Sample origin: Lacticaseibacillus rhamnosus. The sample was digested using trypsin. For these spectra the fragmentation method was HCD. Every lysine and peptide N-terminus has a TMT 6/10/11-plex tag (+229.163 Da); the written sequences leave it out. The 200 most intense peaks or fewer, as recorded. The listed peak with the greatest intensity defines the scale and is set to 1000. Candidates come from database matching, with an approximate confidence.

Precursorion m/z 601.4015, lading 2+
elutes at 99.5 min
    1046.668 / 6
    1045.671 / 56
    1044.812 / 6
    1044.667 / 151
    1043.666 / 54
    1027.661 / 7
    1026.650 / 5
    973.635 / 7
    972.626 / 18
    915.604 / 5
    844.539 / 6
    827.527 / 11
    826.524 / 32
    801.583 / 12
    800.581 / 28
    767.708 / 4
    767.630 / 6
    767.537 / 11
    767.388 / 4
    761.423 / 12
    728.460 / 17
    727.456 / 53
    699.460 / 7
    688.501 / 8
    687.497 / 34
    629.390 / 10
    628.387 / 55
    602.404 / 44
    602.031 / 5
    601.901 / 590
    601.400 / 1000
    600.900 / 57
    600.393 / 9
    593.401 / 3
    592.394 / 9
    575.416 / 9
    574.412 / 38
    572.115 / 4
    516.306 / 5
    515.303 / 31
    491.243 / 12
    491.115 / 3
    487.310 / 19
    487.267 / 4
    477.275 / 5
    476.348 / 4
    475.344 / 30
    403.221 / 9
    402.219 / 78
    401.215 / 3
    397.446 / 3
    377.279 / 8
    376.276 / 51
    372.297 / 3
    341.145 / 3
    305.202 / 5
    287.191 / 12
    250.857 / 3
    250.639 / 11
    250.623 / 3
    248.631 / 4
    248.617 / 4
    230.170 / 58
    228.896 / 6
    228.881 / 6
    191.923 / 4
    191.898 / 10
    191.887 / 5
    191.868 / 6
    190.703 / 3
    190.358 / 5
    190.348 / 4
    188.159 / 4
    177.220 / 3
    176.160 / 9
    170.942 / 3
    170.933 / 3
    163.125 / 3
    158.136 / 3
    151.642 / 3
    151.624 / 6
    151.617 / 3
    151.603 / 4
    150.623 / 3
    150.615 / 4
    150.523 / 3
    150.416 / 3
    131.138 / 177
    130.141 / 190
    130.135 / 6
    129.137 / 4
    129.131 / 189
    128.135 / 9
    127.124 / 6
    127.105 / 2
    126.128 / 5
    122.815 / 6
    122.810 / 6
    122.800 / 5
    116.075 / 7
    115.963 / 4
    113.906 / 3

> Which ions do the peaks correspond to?
376.276 [y1], 475.344 [y2], 574.412 [y3], 687.497 [y4], 800.581 [y5], 915.604 [y6], 287.191 [b1], 402.219 [b2], 515.303 [b3], 628.387 [b4], 727.456 [b5], 826.524 [b6], 487.310 [a3], 600.393 [a4], 699.460 [a5], 592.394 [precursor-H2O 2+], 601.400 [precursor 2+], 230.170 [tag ion], 126.128 [reporter ion], 127.124 [reporter ion], 128.135 [reporter ion], 129.131 [reporter ion], 129.137 [reporter ion], 130.135 [reporter ion], 130.141 [reporter ion], 131.138 [reporter ion], 377.279 [y1 13C], 403.221 [b2 13C], 476.348 [y2 13C], 516.306 [b3 13C], 575.416 [y3 13C], 601.901 [precursor 2+ 13C], 602.404 [precursor 2+ 13C2], 629.390 [b4 13C], 688.501 [y4 13C], 728.460 [b5 13C], 801.583 [y5 13C], 827.527 [b6 13C]

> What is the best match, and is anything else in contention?
  GDILVVK: 0.99